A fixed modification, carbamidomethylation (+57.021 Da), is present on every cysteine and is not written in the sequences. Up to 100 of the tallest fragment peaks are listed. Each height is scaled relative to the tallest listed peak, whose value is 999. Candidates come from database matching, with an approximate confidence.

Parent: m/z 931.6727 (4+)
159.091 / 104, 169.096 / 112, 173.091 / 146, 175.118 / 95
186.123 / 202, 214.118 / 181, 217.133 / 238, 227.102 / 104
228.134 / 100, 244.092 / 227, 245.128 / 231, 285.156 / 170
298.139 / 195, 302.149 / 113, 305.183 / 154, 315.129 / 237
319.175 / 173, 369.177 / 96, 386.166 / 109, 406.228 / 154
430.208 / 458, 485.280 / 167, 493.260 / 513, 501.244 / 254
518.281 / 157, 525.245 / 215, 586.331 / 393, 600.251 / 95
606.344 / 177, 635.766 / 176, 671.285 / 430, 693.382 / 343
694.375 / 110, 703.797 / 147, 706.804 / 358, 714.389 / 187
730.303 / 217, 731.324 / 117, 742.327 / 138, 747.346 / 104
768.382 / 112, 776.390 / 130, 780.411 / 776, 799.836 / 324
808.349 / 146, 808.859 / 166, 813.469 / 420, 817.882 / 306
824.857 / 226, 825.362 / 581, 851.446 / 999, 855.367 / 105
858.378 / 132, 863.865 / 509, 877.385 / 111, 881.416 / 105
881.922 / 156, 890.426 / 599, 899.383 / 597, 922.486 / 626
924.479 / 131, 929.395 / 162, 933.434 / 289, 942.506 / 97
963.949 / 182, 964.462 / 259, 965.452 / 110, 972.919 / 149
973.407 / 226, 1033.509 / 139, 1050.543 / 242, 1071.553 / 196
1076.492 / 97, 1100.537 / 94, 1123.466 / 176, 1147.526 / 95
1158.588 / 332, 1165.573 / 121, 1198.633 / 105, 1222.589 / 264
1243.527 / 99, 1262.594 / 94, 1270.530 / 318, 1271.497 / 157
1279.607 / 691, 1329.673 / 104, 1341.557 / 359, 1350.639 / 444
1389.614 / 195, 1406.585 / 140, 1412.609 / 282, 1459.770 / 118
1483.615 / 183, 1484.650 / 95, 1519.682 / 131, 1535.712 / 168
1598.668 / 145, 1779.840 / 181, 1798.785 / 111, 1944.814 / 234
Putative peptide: APEAAWNHDMFAAADQAFPFGQAGGDQAASSISTGTK
ID confidence: secure
Calculated monoisotopic mass: 3722.6696 Da | Mass error: -2.1 ppm
Annotation: 851.446 -> y9 | 780.411 -> y8 | 1279.607 -> y14 | 922.486 -> y10 | 890.426 -> y19(2+) | 899.383 -> b17(2+) | 493.260 -> y5 | 863.865 -> b16(2+) | 430.208 -> internal PFGQ | 1350.639 -> y15 | 671.285 -> b12(2+) | 1341.557 -> b12 | 706.804 -> b13(2+) | 693.382 -> y7 | 799.836 -> b15(2+) | 1270.530 -> b11 | 1412.609 -> b13 | 1222.589 -> y13 | 501.244 -> internal PFGQA | 1050.543 -> y11 | 217.133 -> internal FP-CO | 315.129 -> internal ADQ | 1944.814 -> b18 | 245.128 -> internal FP | 244.092 -> internal DQ | 298.139 -> b3 | 1483.615 -> b14 | 963.949 -> y20(2+) | 1779.840 -> y19 | 214.118 -> internal AAA | 606.344 -> y6 | 635.766 -> b11(2+) | 1123.466 -> b10 | 1535.712 -> y17 | 881.922 -> y19-NH3(2+) | 305.183 -> y3 | 406.228 -> y4 | 972.919 -> b18(2+) | 1598.668 -> b15 | 1033.509 -> y11-NH3 | 742.327 -> b14(2+) | 1165.573 -> y12 | 302.149 -> internal PFG | 169.096 -> b2 | 768.382 -> y17(2+) | 877.385 -> b8 | 386.166 -> internal AADQ | 881.416 -> y19-H2O(2+) | 855.367 -> b16-NH3(2+) | 159.091 -> imm W | 227.102 -> internal PE | 369.177 -> b4 | 1147.526 -> y24-H2O(2+) | 1262.594 -> y14-NH3

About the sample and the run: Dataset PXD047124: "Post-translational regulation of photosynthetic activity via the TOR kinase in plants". The sample is from Nicotiana benthamiana. Sample details: material: leaf; treatment: AZD-8055 (TOR inhibitor); dose: 10 µM. Protease used: trypsin. The instrument in this experiment was Q Exactive; ions were fragmented by HCD.